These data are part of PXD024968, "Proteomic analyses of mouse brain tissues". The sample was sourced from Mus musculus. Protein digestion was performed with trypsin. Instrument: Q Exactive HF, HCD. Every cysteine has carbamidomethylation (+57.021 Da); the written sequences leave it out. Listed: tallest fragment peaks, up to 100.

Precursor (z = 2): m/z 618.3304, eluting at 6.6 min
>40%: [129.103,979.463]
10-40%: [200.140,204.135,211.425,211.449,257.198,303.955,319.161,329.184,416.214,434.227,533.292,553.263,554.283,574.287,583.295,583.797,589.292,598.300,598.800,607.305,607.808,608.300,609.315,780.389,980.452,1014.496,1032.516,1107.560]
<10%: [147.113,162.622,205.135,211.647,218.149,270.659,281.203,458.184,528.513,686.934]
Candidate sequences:
1. KKSEETTIDGK, probability 99%
Modifications: none
Molecular formula: C51H90N14O21
Monoisotopic mass: 1234.6405 Da
Precursor mass error: +4.7 ppm
Bonds covered: 6 of 10
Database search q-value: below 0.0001
Source protein: Triadin (Trdn, E9Q9K5)
Protein positions: 333-343
Observed mass: 1234.646 Da
Order not shown by the fragments: S3-T6, T7-I8
Annotation: 129.103 y1-H2O, 147.113 y1, 204.135 y2, 257.198 b2, 319.161 y3, 533.292 y5, 554.283 y10^2, 979.463 y9, 1032.516 b9, 1107.560 y10